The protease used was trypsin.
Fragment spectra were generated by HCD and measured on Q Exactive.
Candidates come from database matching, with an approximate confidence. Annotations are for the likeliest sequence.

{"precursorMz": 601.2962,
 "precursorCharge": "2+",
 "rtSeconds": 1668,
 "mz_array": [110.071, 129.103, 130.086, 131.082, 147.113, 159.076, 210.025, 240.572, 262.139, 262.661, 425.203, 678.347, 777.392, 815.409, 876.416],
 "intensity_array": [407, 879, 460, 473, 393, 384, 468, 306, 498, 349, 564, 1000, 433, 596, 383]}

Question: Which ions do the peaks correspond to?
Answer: 147.11 [y1], 262.14 [y2], 425.20 [y3], 678.35 [y6], 815.41 [y7], 159.08 [b2], 777.39 [b8], 129.10 [y1-H2O], 130.09 [y1-NH3], 131.08 [a2], 110.07 [H immonium]

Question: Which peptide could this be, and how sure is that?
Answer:
- SAVEHGPVYDK	0.99

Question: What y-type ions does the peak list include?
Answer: y1, y2, y3, y6 and y7.

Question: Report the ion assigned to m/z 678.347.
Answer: Peak at m/z 678.347, assigned y6: the last 6 residues (GPVYDK), charge 1+.

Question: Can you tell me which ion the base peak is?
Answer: Peak m/z 678.347 -> y6: the last 6 residues (GPVYDK), charge 1+.

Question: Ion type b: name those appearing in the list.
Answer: b2 and b8.